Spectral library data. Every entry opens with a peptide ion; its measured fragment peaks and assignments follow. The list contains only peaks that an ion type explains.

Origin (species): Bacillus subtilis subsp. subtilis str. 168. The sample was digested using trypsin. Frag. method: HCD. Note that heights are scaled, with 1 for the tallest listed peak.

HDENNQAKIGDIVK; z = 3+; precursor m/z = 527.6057
101.07 [0.06] (Q immonium),
110.07 [0.64] (H immonium),
129.10 [1.00] (y1-H2O),
130.09 [0.28] (y1-NH3),
143.12 [0.15] (int. IG-CO),
147.11 [0.33] (y1),
171.11 [0.16] (int. IG),
200.14 [0.04] (int. AK),
246.18 [0.10] (y2),
253.09 [0.22] (b2),
286.14 [0.15] (int. IGD),
305.61 [0.06] (b5²⁺),
359.26 [0.06] (y3),
364.12 [0.06] (b3-H2O),
382.13 [0.06] (b3),
399.23 [0.05] (int. IGDI),
414.23 [0.05] (int. KIGD),
496.18 [0.12] (b4),
610.22 [0.12] (b5),
611.77 [0.17] (b11²⁺),
644.40 [0.15] (y6),
721.25 [0.04] (b6-NH3),
738.28 [0.10] (b6),
772.49 [0.07] (y7),
792.29 [0.08] (b7-NH3),
809.31 [0.17] (b7),
843.53 [0.07] (y8)
Certainty: 0.99

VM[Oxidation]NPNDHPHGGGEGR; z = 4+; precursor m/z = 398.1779
102.05 [0.21] (E immonium),
110.07 [1.00] (H immonium),
112.09 [0.06] (R-NH3 immonium),
115.05 [0.06] (int. GG),
158.09 [0.15] (y1-NH3),
175.12 [0.15] (y1),
183.11 [0.20] (b2-CH4SO),
207.12 [0.20] (int. HP-CO),
212.10 [0.11] (int. NP),
225.10 [0.15] (int. DH-CO),
232.14 [0.44] (y2),
235.12 [0.36] (int. HP),
247.11 [0.16] (b2),
253.09 [0.11] (int. DH),
262.09 [0.13] (int. M[Oxidation]N),
297.16 [0.10] (b3-CH4SO),
327.13 [0.14] (int. PND),
335.16 [0.28] (y7²⁺),
340.15 [0.17] (y10³⁺),
367.13 [0.05] (int. NDH),
374.68 [0.05] (y8-H2O²⁺),
383.68 [0.29] (y8²⁺),
418.20 [0.18] (y4),
452.21 [0.07] (y9²⁺),
464.19 [0.16] (int. PNDH),
475.22 [0.25] (y5),
532.25 [1.00] (y6),
566.75 [0.13] (y11²⁺),
669.31 [0.36] (y7),
766.36 [0.96] (y8)
Certainty: 0.99

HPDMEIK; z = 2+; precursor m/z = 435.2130
102.05 [0.03] (E immonium),
104.05 [0.01] (M immonium),
110.07 [1.00] (H immonium),
129.10 [0.19] (y1-H2O),
130.09 [0.20] (y1-NH3),
147.11 [0.22] (y1),
185.09 [0.03] (int. PD-CO),
213.09 [0.16] (int. PD),
219.08 [0.03] (int. DM-CO),
235.12 [0.19] (b2),
242.18 [0.02] (y2-H2O),
247.07 [0.03] (int. DM),
260.20 [0.15] (y2),
261.09 [0.06] (int. ME),
332.13 [0.18] (b3-H2O),
344.13 [0.11] (int. PDM),
350.14 [0.04] (b3),
371.23 [0.05] (y3-H2O),
374.17 [0.01] (int. MEI),
376.11 [0.04] (int. DME),
389.24 [0.01] (y3),
426.21 [0.01] (precursor-H2O²⁺),
463.18 [0.02] (b4-H2O),
473.17 [0.27] (int. PDME),
481.18 [0.06] (b4),
520.28 [0.08] (y4),
582.23 [0.03] (a5),
586.25 [0.05] (int. PDMEI),
592.22 [0.14] (b5-H2O),
610.23 [0.11] (b5),
635.31 [0.05] (y5),
695.31 [0.02] (a6),
705.30 [0.02] (b6-H2O),
723.31 [0.02] (b6),
732.36 [0.20] (y6)
Certainty: 0.99